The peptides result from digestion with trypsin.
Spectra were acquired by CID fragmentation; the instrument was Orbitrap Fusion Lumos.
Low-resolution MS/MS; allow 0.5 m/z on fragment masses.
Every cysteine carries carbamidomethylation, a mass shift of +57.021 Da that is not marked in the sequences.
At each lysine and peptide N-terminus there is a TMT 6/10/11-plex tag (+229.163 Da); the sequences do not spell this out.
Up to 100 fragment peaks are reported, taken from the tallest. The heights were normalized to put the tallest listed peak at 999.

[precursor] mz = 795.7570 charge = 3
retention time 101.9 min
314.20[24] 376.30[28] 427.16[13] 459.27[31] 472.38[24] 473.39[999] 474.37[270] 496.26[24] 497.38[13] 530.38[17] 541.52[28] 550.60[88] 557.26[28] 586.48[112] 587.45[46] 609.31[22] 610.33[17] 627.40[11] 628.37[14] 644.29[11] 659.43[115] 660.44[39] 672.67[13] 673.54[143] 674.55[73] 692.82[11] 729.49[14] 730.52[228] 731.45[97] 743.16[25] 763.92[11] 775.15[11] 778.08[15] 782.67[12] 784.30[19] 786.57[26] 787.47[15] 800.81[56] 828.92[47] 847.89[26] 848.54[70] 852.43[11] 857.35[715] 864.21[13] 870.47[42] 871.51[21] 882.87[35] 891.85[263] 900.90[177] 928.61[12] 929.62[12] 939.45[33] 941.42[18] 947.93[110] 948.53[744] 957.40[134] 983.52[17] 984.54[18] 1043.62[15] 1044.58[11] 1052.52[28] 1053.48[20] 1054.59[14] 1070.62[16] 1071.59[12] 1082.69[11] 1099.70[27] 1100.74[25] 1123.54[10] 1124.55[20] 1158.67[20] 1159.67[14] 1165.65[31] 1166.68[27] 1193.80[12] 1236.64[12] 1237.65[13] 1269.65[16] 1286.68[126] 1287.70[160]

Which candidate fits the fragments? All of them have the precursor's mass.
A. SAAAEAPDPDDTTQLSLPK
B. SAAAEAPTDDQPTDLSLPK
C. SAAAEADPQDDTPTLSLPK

Best fit: B
The b and y ion matches total 13 for A, 18 for B and 14 for C.

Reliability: firm, 99%
Peak assignments:
y1	376.30
b3	459.27
y2	473.39
y2 13C	474.37
y8 2+	550.60
y3	586.48
y3 13C	587.45
b5	659.43
b5 13C	660.44
y4	673.54
y4 13C	674.55
b6	730.52
b6 13C	731.45
b13 2+	743.16
y5	786.57
y5 13C	787.47
b15 2+	857.35
b16 2+	900.90
b17-H2O 2+	947.93
b17 2+	957.40
b9	1043.62
b9 13C	1044.58
y8	1099.70
b11	1286.68